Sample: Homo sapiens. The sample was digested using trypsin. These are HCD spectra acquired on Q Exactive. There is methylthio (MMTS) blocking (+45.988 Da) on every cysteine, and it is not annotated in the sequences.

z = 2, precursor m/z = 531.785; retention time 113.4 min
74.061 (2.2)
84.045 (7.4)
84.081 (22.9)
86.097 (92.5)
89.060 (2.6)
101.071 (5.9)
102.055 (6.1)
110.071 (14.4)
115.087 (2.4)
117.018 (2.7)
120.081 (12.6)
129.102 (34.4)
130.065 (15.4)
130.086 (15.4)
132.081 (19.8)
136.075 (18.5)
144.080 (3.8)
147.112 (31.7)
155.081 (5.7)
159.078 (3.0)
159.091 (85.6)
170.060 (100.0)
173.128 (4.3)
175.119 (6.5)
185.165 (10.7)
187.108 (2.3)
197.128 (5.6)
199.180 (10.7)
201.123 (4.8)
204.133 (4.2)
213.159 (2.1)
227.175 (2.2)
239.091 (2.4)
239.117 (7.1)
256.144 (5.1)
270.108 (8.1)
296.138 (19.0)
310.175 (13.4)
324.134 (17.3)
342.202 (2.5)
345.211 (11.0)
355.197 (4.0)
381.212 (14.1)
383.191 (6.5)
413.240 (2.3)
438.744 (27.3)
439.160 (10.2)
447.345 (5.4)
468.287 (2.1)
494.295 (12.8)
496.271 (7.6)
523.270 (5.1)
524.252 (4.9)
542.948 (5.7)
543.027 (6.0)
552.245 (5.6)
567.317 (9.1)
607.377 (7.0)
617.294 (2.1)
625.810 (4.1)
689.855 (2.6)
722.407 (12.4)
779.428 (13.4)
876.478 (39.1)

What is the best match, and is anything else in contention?
WPGDILAYK
P(correct): 99%

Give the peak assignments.
86.10 imm L/I
159.09 imm W
876.48 y8
129.10 y1-H2O
147.11 y1
438.74 y8²⁺
84.08 imm K-NH3
136.08 imm Y
130.09 y1-NH3
381.21 y3
779.43 y7
310.18 y2
494.30 y4
722.41 y6
199.18 internal IL-CO
270.11 internal PGD
607.38 y5
383.19 internal PGDI
155.08 internal PG
256.14 a2
523.27 prec-NH3²⁺
342.20 internal DIL
413.24 internal DILA
227.18 internal IL

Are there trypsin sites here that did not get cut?
Count: 0.